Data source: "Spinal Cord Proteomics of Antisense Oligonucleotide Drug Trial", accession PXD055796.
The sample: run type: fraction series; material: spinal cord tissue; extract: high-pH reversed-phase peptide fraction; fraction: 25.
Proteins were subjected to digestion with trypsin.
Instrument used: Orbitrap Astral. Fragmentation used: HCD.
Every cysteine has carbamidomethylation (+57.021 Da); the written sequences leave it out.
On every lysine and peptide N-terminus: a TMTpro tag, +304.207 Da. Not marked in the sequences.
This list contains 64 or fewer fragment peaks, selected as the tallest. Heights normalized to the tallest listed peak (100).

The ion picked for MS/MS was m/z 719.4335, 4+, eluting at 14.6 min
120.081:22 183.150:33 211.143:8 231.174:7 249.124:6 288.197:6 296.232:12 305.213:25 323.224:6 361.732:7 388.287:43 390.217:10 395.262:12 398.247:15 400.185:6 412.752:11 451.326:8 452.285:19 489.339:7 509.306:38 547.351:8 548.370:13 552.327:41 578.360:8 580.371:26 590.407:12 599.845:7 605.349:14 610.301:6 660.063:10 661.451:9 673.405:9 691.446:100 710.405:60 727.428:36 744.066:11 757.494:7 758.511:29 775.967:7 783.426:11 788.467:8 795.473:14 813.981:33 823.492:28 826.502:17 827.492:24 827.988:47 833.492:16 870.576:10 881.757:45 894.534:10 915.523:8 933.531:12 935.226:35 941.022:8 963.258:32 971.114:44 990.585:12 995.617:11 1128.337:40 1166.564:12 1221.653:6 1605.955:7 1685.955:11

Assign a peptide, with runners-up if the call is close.
YELIADVNKPIIAVFEK
Confidence: 99%
Alternative assignments: nothing close

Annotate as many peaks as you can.
451.326 is y1; 580.371 is y2; 727.428 is y3; 826.502 is y4; 710.405 is b3; 823.492 is b4; 894.534 is b5; 827.988 is b9^2+; 400.185 is internal ADVN; 757.494 is internal NKPI; 120.081 is immonium F; 305.213 is whole tag

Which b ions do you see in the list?
b3, b4, b5 and b9.

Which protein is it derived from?
Dedicator of cytokinesis protein 10 (DOCK10, Q96BY6), residues 1826 to 1842.

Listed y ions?
y1, y2, y3 and y4.